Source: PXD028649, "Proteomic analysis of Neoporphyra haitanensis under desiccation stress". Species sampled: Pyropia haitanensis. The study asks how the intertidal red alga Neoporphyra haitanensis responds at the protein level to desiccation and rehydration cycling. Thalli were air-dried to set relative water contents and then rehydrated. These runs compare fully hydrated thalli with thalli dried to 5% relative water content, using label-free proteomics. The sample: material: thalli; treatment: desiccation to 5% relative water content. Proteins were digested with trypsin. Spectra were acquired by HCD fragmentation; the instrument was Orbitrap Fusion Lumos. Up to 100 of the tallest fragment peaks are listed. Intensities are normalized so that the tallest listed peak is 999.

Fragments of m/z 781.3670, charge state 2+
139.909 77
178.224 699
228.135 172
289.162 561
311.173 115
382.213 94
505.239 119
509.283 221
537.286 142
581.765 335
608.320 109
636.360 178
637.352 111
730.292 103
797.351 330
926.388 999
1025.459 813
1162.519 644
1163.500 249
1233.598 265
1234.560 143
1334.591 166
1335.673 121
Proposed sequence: INTAHVEYETDNR, near certain
Formula: C65H100N20O25
Calculated mass: 1560.7168 Da
Peptide ends: one end was not made by the enzyme
Order not shown by the fragments: I1-N2, T3-A4, Y8-E9, T10-D11, N12-R13
Labelled peaks: {"b2": 228.135, "y2": 289.162, "b3-18": 311.173, "b4-18": 382.213, "y4": 505.239, "a5": 509.283, "b5": 537.286, "y9(2+)": 581.765, "b6": 636.360, "y6": 797.351, "y7": 926.388, "y8": 1025.459, "y9": 1162.519, "y11": 1334.591}